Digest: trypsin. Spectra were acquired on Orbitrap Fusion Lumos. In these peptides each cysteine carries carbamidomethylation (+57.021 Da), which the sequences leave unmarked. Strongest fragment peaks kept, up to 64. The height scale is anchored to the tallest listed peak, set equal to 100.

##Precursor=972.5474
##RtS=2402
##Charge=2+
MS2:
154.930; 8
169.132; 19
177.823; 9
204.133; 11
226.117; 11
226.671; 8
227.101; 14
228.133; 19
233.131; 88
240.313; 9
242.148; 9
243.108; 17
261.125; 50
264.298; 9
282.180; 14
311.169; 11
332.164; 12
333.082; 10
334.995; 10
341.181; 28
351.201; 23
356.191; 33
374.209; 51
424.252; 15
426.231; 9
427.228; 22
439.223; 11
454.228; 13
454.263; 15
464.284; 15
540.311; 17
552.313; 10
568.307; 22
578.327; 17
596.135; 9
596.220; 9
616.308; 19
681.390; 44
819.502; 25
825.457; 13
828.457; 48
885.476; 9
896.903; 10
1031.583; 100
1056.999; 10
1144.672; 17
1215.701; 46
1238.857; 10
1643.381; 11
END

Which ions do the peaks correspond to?
  204.133 y2 +GK
  351.201 y3 +F
  464.284 y4 +L
  578.327 y5 +N
  819.502 y7 +KL
  1031.583 y9 +PD
  1144.672 y10 +I
  1215.701 y11 +A
  261.125 b2 +M(+15.99)I
  374.209 b3 +I
  616.308 b5 +NQ
  424.252 b4-CH4SO
  552.313 b5-CH4SO
  233.131 a2
  228.133 internal IN
  242.148 internal QI
  243.108 internal NQ
  282.180 internal AIP
  341.181 internal PDK
  356.191 internal INQ
  427.228 internal NQIA
  454.263 internal IPDK
  568.307 internal PDKLN
  681.390 internal PDKLNL

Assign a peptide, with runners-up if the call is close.
M(+15.99)IINQIAIPDKLNLFGK
ID confidence: very strong, 99%
Alternatives: none close